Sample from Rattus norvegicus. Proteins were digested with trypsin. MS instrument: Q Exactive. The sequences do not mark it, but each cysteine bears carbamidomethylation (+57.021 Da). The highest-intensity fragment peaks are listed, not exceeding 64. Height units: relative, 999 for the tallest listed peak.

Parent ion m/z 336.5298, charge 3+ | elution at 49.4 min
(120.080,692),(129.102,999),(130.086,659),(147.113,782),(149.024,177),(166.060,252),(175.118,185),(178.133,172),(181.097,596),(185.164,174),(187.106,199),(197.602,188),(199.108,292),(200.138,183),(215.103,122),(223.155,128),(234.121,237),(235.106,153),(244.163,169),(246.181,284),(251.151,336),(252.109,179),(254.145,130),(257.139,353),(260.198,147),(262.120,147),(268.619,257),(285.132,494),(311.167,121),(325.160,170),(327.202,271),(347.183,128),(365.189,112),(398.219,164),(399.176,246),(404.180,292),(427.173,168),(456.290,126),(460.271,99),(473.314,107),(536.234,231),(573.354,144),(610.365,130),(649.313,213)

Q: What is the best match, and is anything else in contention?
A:
#1 LHFHNLVK - very high, 99%

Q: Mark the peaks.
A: imm. F (120.080) | y1-H2O (129.102) | y1-NH3 (130.086) | y1 (147.113) | a2 (223.155) | y2 (246.181) | b2 (251.151) | b5^2 (325.160) | int(NLV) (327.202) | b3 (398.219) | int(FHN) (399.176) | y4-NH3 (456.290) | y4 (473.314) | int(HFHN) (536.234) | y5 (610.365) | b5 (649.313)

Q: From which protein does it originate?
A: Nucleolar protein 56 (Nop56, F7FCF9), residues 127 to 134; number of other genes with the same peptide: 1.

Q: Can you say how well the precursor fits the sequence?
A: The calculated m/z equals 336.5310; accordingly, the error equals -3.6 ppm.

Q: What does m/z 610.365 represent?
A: You are looking at y5 at m/z 610.365, which corresponds to the last 5 residues (HNLVK), charge 1+.

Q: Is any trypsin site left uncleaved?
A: No, none.